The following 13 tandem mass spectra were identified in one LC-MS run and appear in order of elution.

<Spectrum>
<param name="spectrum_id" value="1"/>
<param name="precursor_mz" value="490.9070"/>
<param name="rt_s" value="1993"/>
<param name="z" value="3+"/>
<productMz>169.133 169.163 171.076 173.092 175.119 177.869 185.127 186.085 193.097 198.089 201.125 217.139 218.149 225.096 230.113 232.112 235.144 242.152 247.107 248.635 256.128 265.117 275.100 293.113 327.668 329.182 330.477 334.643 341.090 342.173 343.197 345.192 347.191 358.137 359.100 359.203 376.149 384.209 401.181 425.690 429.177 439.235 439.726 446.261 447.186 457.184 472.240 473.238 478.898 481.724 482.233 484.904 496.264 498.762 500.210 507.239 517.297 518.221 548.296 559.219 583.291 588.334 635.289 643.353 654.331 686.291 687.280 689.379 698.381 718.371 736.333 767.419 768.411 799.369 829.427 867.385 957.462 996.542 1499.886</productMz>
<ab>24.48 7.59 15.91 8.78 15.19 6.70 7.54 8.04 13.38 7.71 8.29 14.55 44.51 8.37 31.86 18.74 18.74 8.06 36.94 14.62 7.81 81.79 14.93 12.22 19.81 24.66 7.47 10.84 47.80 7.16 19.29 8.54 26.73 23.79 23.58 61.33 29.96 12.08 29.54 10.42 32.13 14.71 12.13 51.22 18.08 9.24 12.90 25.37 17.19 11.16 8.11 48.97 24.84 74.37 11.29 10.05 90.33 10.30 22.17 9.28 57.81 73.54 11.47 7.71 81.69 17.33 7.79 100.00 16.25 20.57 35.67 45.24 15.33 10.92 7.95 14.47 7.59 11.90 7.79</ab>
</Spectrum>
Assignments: 175.119 = y1, 198.089 = b2-18, 248.635 = y4^2, 327.668 = y6^2, 329.182 = int VTQ, 342.173 = y3-17, 343.197 = int TQL, 359.100 = b3-17, 359.203 = y3, 384.209 = y7^2, 439.235 = y8-18^2, 439.726 = y8-17^2, 457.184 = b4-18, 484.904 = precursor-18^3, 496.264 = y4, 498.762 = y9^2, 548.296 = y10^2, 559.219 = b5-17, 583.291 = y5, 654.331 = y6, 686.291 = b6-18, 687.280 = b6-17, 767.419 = y7, 799.369 = b7-18, 957.462 = b9-18
Proposed peptide: QSC(cam)VTQLASHPSR [0.99]
Precursor neutral mass: 1469.699 Da
Probable second peptide in the scan: EYTAAVEAK [z=2] - 218.149 = y2, 293.113 = b2, 347.191 = y3, 446.261 = y4, 517.297 = y5, 588.334 = y6, 689.379 = y7

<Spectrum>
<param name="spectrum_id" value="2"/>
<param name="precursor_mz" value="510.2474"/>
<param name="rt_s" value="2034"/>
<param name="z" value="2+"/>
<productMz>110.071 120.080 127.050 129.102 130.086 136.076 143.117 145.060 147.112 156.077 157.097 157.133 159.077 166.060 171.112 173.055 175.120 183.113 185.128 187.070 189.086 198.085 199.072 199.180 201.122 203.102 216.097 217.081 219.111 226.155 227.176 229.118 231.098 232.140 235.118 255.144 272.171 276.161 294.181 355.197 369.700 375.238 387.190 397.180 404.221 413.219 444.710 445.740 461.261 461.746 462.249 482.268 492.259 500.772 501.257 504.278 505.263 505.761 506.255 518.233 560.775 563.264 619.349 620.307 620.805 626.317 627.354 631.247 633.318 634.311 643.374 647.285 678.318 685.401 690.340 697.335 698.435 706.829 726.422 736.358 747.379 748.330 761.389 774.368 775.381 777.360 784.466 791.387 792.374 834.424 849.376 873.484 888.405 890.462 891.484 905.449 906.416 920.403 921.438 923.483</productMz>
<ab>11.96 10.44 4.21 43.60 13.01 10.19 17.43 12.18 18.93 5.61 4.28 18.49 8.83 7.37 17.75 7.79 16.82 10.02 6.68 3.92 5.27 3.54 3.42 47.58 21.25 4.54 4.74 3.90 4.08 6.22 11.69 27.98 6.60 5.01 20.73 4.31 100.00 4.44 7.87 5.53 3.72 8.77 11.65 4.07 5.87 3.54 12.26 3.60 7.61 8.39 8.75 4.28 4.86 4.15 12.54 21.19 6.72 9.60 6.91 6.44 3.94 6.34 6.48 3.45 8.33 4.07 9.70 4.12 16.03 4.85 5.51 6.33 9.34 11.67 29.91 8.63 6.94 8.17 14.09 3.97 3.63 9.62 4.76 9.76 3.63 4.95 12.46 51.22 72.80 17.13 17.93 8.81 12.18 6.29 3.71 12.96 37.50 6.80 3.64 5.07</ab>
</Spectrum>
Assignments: 143.117 = a2, 171.112 = b2, 175.120 = y1, 255.144 = y2-17, 272.171 = y2, 355.197 = b4-18, 518.233 = y4, 647.285 = y5, 748.330 = b7, 849.376 = y7, 920.403 = y8
Proposed peptide: VATTEMDPR [0.90]
Precursor neutral mass: 1018.480 Da

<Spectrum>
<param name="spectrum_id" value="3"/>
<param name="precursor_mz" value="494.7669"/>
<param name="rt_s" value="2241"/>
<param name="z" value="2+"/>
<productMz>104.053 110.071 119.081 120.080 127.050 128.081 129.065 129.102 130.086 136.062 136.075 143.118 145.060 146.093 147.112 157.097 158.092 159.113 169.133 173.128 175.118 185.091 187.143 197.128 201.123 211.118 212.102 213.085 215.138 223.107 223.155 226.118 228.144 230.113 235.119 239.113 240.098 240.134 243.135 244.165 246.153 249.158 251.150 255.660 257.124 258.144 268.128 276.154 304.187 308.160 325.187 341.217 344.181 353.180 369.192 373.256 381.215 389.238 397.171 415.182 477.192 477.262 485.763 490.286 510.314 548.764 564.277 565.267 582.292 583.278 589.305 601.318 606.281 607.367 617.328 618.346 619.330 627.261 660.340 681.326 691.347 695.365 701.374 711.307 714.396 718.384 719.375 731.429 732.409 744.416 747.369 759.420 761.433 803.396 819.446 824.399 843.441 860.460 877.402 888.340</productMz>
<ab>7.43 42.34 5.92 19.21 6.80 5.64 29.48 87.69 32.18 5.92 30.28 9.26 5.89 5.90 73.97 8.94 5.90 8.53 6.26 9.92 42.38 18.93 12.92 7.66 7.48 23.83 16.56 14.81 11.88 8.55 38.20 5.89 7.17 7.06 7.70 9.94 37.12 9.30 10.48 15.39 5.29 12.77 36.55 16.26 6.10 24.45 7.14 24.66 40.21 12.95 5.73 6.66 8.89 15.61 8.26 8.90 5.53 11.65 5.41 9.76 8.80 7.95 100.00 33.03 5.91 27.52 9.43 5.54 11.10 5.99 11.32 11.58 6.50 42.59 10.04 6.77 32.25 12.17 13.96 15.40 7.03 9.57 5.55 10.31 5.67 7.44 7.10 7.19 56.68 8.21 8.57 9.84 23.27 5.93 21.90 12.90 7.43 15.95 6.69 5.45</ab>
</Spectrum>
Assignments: 129.102 = y1-18, 130.086 = y1-17, 147.112 = y1, 239.113 = b2-18, 240.098 = b2-17, 257.124 = b2, 258.144 = y2-18, 276.154 = y2, 344.181 = int LET, 353.180 = b3-17, 389.238 = y3, 485.763 = precursor-18^2, 490.286 = y4, 582.292 = b5-18, 601.318 = y5-18, 619.330 = y5, 695.365 = b6-18, 714.396 = y6-18, 732.409 = y6, 843.441 = y7-17, 860.460 = y7
Proposed peptide: QQLETLEK [0.99]
Precursor neutral mass: 987.519 Da
Probable second peptide in the scan: HLPSTEPDPHVVR [z=3] - 175.118 = y1, 251.150 = b2, 373.256 = y3, 510.314 = y4, 607.367 = y5, 819.446 = y7, 877.402 = b8

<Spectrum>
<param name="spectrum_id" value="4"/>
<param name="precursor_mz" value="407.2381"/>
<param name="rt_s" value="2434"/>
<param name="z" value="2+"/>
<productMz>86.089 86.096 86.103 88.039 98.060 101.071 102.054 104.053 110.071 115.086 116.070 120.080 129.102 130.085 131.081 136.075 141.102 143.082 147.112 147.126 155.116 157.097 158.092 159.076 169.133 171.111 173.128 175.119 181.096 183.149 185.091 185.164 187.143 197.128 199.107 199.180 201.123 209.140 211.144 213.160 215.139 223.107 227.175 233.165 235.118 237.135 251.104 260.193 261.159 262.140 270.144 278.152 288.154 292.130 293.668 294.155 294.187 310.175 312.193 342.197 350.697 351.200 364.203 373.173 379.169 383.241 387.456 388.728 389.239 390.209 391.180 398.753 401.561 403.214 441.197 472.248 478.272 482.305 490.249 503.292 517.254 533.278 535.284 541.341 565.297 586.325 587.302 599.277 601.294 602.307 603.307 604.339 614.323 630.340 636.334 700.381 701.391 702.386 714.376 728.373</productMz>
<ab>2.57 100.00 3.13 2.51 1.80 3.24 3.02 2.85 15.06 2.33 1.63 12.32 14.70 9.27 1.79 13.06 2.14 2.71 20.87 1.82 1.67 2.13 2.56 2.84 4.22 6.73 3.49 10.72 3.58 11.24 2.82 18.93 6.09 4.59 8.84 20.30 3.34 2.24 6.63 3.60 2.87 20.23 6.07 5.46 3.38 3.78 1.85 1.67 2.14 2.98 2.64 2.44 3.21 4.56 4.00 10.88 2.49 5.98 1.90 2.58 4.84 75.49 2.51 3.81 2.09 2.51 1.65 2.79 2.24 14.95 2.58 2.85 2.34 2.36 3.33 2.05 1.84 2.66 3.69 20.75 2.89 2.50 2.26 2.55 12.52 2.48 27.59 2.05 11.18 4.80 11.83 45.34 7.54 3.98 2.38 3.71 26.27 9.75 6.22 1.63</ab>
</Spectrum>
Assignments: 86.096 = imm(L/I), 88.039 = imm(D), 102.054 = imm(E), 129.102 = y1-18, 130.085 = y1-17, 147.112 = y1, 199.180 = a2, 227.175 = b2, 262.140 = y2, 294.155 = y5^2, 350.697 = y6^2, 373.173 = y3-18, 391.180 = y3, 441.197 = int PVED, 490.249 = y4, 587.302 = y5, 700.381 = y6
Proposed peptide: ILPVEDK [0.99]
Precursor neutral mass: 812.462 Da

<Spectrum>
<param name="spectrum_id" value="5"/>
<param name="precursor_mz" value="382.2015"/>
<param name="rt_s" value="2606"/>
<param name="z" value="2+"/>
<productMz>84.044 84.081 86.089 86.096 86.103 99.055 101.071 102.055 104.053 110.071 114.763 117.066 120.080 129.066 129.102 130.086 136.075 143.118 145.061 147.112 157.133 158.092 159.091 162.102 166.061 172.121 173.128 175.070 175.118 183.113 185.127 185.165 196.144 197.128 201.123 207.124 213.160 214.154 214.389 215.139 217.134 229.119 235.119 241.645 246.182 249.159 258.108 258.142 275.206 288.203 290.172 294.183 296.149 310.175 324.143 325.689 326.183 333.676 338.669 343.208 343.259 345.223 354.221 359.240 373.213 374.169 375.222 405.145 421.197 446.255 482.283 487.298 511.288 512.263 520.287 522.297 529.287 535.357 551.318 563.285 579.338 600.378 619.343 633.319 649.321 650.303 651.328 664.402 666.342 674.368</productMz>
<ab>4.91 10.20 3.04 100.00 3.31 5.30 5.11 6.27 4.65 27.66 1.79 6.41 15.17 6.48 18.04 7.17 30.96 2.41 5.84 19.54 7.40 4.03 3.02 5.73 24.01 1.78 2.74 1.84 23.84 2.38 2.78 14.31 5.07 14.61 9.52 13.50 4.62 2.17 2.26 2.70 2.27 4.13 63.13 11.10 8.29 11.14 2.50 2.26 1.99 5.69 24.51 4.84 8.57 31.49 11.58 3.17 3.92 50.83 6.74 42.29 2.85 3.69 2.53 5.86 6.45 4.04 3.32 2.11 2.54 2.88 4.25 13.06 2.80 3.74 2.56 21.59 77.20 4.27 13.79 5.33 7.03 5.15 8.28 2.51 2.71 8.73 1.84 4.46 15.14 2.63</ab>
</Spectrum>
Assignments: 84.044 = imm(E-18), 84.081 = imm(K-17), 102.055 = imm(E), 117.066 = a2, 120.080 = imm(F), 129.102 = y1-18, 130.086 = y1-17, 145.061 = b2, 147.112 = y1, 246.182 = y2, 310.175 = y5^2, 375.222 = y3, 619.343 = y5
Proposed peptide: GSPFEVK [0.90]
Precursor neutral mass: 762.388 Da

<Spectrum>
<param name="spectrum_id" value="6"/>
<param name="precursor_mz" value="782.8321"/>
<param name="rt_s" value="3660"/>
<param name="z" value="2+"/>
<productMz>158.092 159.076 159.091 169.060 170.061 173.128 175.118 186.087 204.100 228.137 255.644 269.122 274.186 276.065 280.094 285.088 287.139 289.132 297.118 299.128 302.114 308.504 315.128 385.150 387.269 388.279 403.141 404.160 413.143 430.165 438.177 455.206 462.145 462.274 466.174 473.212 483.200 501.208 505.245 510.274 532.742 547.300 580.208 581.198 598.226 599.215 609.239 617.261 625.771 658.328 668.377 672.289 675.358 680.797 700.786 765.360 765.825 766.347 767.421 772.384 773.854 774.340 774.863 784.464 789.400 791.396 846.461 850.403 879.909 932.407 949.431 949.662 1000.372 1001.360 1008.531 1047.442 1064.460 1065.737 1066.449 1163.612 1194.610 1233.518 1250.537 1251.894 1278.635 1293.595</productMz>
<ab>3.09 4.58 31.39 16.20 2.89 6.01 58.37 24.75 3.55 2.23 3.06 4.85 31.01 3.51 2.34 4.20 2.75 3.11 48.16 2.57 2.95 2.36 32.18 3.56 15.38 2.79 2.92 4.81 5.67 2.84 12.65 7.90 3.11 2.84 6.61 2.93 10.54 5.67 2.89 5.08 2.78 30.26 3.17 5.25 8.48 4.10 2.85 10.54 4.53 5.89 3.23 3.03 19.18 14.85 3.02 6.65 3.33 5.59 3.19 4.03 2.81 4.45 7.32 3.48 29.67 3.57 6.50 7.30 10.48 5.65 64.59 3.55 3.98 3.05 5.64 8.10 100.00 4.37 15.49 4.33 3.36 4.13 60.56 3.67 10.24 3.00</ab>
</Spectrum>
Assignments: 158.092 = y1-17, 159.076 = a2, 159.091 = imm(W), 169.060 = b2-18, 175.118 = y1, 186.087 = int GQ, 274.186 = y2, 276.065 = int DC(cam), 297.118 = b3-18, 302.114 = int WD, 315.128 = b3, 387.269 = y3, 403.141 = int C(cam)NQ, 462.145 = int WDC(cam), 473.212 = a4, 483.200 = b4-18, 501.208 = b4, 547.300 = y4, 598.226 = b5-18, 617.261 = y9-17^2, 625.771 = y9^2, 658.328 = y5-17, 675.358 = y5, 680.797 = y10-18^2, 789.400 = y6, 932.407 = y7-17, 949.431 = y7, 1064.460 = y8, 1233.518 = y9-17, 1250.537 = y9
Proposed peptide: EGQWDC(cam)NQC(cam)LVR [0.99]
Precursor neutral mass: 1563.650 Da

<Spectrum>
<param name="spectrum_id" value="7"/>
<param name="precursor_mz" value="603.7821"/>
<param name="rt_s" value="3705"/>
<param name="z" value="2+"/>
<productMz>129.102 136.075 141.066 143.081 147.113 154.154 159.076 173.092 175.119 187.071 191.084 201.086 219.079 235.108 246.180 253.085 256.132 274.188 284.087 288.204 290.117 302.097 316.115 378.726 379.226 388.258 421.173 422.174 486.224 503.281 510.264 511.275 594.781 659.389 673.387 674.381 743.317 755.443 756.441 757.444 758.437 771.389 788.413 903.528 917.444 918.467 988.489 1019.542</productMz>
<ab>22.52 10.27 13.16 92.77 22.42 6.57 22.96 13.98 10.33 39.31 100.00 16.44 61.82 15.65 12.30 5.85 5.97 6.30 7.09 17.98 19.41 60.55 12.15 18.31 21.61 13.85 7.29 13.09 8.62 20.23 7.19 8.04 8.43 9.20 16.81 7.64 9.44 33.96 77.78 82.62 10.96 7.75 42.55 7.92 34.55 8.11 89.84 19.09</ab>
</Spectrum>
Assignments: 129.102 = y1-18, 147.113 = y1, 191.084 = a2, 219.079 = b2, 246.180 = y2, 290.117 = b3, 316.115 = int AED, 388.258 = y4, 503.281 = y5, 594.781 = precursor-18^2, 673.387 = y7, 771.389 = y8-17, 788.413 = y8, 917.444 = y9, 988.489 = y10
Proposed peptide: SMAEDAVDAAVK [0.99]
Precursor neutral mass: 1205.550 Da

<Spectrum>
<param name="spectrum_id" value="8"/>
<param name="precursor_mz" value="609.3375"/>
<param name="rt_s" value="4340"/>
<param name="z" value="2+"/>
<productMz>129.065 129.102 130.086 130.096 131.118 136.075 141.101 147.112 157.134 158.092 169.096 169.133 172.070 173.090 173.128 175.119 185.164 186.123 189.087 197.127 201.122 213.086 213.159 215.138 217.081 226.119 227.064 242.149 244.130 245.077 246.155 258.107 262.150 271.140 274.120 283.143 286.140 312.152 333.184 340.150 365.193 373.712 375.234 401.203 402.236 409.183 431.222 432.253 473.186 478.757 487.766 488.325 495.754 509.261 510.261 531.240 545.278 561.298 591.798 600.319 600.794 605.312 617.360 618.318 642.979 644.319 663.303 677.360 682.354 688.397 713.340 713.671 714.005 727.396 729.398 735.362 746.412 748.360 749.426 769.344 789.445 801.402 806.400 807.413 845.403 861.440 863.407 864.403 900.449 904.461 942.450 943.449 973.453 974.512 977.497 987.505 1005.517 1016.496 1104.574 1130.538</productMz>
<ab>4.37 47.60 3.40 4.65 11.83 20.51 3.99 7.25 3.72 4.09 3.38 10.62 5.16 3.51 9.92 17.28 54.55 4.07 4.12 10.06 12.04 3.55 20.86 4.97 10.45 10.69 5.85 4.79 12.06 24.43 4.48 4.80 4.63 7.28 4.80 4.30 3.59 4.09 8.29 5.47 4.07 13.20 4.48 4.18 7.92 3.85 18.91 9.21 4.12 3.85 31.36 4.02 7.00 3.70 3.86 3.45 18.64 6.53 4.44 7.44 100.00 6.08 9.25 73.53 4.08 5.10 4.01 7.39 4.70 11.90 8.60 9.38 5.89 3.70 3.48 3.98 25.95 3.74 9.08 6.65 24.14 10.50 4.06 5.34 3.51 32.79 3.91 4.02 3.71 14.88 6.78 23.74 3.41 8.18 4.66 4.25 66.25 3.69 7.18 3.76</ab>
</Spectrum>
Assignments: 158.092 = y1-17, 175.119 = y1, 185.164 = a2, 213.159 = b2, 262.150 = y2, 375.234 = y3, 617.360 = y5, 688.397 = y6, 789.445 = y7, 987.505 = y9-18, 1005.517 = y9
Proposed peptide: LVTDTAEILSR [0.99]
Precursor neutral mass: 1216.660 Da

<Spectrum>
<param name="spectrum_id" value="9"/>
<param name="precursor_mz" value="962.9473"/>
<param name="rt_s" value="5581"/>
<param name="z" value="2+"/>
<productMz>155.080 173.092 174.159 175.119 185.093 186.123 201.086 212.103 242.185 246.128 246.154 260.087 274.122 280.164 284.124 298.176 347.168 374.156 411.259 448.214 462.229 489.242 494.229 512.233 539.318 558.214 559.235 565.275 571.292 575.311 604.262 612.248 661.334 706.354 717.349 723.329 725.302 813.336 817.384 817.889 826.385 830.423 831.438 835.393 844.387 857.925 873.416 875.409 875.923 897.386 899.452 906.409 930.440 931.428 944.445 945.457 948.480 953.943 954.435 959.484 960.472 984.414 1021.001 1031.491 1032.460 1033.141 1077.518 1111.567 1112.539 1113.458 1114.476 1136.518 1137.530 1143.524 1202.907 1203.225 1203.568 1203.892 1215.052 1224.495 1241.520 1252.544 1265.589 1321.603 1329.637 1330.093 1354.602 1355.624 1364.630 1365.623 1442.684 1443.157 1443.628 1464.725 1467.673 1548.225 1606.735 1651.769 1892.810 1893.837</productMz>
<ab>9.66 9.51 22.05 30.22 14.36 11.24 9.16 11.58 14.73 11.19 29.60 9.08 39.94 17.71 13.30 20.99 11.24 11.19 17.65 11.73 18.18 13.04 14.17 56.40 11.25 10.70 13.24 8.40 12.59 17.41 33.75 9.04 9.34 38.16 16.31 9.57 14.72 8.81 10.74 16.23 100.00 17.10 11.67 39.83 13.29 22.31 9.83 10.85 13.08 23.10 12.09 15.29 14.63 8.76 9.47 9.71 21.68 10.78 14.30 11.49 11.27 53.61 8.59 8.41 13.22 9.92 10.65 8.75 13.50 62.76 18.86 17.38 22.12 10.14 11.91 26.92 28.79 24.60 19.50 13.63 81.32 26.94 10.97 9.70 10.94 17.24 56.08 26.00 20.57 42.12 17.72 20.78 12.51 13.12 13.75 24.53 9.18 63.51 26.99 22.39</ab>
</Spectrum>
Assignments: 175.119 = y1, 246.128 = a2, 274.122 = b2, 280.164 = int PSL-18, 298.176 = int PSL, 347.168 = y3, 411.259 = int PSLL, 494.229 = y4, 539.318 = int PSLLQ, 565.275 = y5, 571.292 = b5, 612.248 = y11-18^2, 725.302 = y6, 817.384 = y15-18^2, 817.889 = y15-17^2, 826.385 = y15^2, 897.386 = y8, 906.409 = y16^2, 953.943 = precursor-18^2, 954.435 = precursor-17^2, 984.414 = y9, 1113.458 = y10, 1224.495 = y11-17, 1241.520 = y11, 1354.602 = y12, 1467.673 = y13, 1651.769 = y15
Proposed peptide: LC(cam)PSLLQESATC(cam)AFGDR [0.99]
Precursor neutral mass: 1923.880 Da

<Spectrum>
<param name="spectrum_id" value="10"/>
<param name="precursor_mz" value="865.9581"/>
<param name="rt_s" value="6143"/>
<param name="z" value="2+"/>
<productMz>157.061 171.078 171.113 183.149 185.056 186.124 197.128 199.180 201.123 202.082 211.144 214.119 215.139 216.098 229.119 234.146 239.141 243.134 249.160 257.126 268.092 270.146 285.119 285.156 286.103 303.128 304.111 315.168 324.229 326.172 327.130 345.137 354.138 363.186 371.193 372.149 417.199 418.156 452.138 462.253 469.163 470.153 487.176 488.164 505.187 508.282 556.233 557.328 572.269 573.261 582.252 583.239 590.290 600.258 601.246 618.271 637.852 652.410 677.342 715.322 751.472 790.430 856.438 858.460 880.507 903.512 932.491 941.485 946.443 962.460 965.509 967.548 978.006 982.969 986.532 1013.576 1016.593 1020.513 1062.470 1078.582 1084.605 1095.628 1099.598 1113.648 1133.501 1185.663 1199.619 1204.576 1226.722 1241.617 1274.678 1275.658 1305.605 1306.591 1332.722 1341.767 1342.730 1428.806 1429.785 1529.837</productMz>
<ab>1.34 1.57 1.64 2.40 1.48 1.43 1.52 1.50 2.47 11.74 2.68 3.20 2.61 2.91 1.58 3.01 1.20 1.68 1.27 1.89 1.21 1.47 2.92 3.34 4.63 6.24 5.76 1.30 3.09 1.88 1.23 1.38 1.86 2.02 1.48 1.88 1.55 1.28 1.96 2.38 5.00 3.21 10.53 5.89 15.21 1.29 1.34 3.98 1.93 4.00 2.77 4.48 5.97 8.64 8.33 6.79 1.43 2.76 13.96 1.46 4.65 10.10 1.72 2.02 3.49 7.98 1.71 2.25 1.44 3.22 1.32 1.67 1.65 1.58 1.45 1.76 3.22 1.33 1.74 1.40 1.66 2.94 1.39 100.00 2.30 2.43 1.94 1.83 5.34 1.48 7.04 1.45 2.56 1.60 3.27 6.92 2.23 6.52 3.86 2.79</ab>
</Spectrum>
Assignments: 183.149 = int IP-28, 185.056 = b2-17, 201.123 = int LS, 202.082 = b2, 211.144 = int IP, 216.098 = int NT, 229.119 = int DI, 234.146 = y2, 285.119 = b3-18, 286.103 = b3-17, 303.128 = b3, 304.111 = int TSD, 315.168 = int SQV, 324.229 = int IPL, 326.172 = int DIP, 363.186 = y3, 372.149 = b4-18, 417.199 = int TSDI, 418.156 = int NTSD, 462.253 = y4, 487.176 = b5-18, 488.164 = b5-17, 505.187 = b5, 557.328 = y10^2, 600.258 = b6-18, 601.246 = b6-17, 618.271 = b6, 677.342 = y6, 715.322 = b7, 790.430 = y7, 903.512 = y8, 941.485 = b9, 1016.593 = y9, 1095.628 = y10-18, 1113.648 = y10, 1226.722 = y11, 1341.767 = y12, 1428.806 = y13, 1529.837 = y14
Proposed peptide: SNTSDIPLLLSQVESK [0.99]
Precursor neutral mass: 1729.902 Da

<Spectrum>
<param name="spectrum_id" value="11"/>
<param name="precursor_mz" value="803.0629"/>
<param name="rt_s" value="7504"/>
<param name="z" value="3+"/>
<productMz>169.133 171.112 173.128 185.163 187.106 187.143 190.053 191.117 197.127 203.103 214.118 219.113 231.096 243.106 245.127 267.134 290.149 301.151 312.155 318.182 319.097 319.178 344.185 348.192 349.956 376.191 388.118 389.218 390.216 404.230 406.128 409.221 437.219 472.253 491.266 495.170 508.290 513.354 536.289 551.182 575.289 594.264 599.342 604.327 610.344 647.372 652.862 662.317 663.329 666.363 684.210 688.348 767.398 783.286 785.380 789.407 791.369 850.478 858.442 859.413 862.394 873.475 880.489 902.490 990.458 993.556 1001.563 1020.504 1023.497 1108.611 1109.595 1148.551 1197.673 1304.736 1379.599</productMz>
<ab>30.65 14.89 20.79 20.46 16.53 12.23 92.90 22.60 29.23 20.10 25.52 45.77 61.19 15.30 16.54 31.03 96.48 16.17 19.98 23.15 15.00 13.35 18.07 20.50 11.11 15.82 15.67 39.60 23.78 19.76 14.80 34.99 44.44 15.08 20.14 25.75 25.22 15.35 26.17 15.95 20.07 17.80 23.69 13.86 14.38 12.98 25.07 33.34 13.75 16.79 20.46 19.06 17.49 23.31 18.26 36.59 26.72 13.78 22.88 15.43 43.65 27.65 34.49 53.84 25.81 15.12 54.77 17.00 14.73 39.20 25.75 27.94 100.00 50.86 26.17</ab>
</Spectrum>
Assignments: 203.103 = a2, 231.096 = b2, 344.185 = b3, 376.191 = y3, 575.289 = y5, 662.317 = y6, 791.369 = y7, 862.394 = y8, 990.458 = y9, 1023.497 = y19-18^2, 1148.551 = y11, 1379.599 = y13
Proposed peptide: TELPLTLFLC(cam)AGTQAESAQSNR [0.90]
Precursor neutral mass: 2406.167 Da

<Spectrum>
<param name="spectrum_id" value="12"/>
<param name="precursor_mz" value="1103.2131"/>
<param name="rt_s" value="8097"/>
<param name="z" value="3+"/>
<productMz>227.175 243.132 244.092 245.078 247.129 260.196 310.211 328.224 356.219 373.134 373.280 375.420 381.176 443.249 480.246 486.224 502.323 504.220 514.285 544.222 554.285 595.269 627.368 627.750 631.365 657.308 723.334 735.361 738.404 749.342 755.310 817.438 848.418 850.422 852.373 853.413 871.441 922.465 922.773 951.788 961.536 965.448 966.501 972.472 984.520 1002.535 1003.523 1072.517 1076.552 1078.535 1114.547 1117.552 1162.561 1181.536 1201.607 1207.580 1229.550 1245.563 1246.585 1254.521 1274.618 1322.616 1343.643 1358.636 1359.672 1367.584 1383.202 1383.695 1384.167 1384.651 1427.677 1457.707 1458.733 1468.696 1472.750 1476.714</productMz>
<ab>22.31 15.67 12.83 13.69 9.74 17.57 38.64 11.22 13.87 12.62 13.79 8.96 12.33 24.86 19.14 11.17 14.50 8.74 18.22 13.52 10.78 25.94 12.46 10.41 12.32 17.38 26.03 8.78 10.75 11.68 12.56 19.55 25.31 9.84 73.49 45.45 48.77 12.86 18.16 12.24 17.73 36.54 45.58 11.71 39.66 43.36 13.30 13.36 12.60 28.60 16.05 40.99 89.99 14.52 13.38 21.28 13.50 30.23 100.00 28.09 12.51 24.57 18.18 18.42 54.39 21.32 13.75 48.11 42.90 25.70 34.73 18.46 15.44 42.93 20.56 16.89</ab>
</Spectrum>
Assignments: 260.196 = y2, 310.211 = b3-18, 328.224 = b3, 356.219 = int ELI, 373.134 = int DQE, 373.280 = y3, 381.176 = int PPGE, 480.246 = int PPGEV, 502.323 = y4, 595.269 = int PPGEVD, 627.368 = b6, 631.365 = y5, 738.404 = b7-18, 817.438 = y6, 871.441 = b8, 966.501 = b9-18, 972.472 = y16^2, 984.520 = b9, 1002.535 = y8, 1117.552 = y9, 1162.561 = y20^2, 1229.550 = y10-17, 1246.585 = y10, 1359.672 = y11, 1472.750 = y12
Proposed peptide: LTIIGEEDLPPGEVDQELIEDGQWEEILK [0.99]
Precursor neutral mass: 3306.617 Da

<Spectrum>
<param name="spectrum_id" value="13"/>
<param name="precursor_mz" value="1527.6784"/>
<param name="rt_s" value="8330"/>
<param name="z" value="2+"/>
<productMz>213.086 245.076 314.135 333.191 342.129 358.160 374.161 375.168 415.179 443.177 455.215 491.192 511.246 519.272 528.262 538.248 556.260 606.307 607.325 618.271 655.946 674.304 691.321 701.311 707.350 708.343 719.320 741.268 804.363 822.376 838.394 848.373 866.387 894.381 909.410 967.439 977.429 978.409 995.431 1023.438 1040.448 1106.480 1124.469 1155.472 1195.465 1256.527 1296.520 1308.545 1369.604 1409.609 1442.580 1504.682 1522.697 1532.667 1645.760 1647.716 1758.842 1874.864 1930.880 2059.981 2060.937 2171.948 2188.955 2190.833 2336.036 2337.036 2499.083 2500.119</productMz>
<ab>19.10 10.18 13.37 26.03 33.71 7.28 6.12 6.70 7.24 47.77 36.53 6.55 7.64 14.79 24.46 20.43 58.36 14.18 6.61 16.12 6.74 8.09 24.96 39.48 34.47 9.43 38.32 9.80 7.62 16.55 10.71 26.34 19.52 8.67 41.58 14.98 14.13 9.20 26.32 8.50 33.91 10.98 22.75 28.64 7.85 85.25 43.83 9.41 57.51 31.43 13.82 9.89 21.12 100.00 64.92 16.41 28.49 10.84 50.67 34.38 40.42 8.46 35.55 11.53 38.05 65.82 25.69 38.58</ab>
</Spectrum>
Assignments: 213.086 = int PD, 245.076 = int DE, 314.135 = b3, 333.191 = y2, 342.129 = int PDE, 358.160 = int DEL, 375.168 = int TSW, 415.179 = a4, 443.177 = b4, 455.215 = int PDEL, 519.272 = y3, 528.262 = a5, 538.248 = b5-18, 556.260 = b5, 606.307 = y4, 618.271 = int PDELY, 701.311 = b6-18, 707.350 = y5, 719.320 = b6, 804.363 = y6-18, 822.376 = y6, 838.394 = a7, 848.373 = b7-18, 866.387 = b7, 909.410 = y7, 967.439 = a8, 977.429 = b8-18, 995.431 = b8, 1040.448 = y8, 1106.480 = b9-18, 1124.469 = b9, 1155.472 = y9, 1256.527 = y10, 1296.520 = b11, 1369.604 = y11, 1409.609 = b12, 1504.682 = b13-18, 1522.697 = b13, 1532.667 = y12, 1645.760 = y13, 1758.842 = y14, 1930.880 = y16, 2171.948 = y18-17, 2188.955 = y18, 2336.036 = y19, 2337.036 = y19 isotope, 2499.083 = y20
Proposed peptide: TPDELYFEEGDIIYITDMSDTSWWK [0.99]
Precursor neutral mass: 3053.342 Da

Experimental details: The sample comes from Cricetulus griseus. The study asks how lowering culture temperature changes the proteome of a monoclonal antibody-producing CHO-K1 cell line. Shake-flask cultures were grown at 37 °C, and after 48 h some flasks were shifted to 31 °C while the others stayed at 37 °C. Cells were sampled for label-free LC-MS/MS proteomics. The protein sample was treated with trypsin for digestion. Fragmentation by HCD; spectra measured on Orbitrap Eclipse.